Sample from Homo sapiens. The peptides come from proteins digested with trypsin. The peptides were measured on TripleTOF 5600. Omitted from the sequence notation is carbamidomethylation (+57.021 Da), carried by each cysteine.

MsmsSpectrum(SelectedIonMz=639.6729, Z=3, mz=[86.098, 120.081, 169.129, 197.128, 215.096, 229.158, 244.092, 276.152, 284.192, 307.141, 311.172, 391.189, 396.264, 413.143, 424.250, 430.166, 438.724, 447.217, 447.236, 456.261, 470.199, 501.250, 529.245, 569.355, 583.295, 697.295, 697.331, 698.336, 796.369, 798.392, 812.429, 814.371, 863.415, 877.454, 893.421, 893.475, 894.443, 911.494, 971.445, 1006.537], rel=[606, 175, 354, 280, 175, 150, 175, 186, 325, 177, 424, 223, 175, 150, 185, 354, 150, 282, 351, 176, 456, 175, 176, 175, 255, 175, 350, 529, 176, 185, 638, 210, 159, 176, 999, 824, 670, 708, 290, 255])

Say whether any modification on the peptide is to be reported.
Nope.

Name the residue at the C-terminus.
Residue: lysine (K).

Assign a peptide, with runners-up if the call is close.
{"LGIVWQDVLPVNIYCK": "very strong"}

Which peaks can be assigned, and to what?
[(86.098, "L/I immonium"), (197.128, "internal-PV"), (244.092, "internal-QD"), (284.192, "b3"), (307.141, "y2"), (311.172, "internal-PVN"), (438.724, "y7-17^2"), (447.236, "y7^2"), (456.261, "internal-GIVW"), (470.199, "y3"), (569.355, "b5"), (583.295, "y4"), (697.331, "y5"), (812.429, "b7"), (893.475, "b8-18"), (911.494, "b8"), (1006.537, "y8")]

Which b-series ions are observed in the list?
b3, b5, b7 and b8.

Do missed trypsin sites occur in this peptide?
No, none.

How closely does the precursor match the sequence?
The error is -13.6 ppm, given a calculated m/z of 639.6816.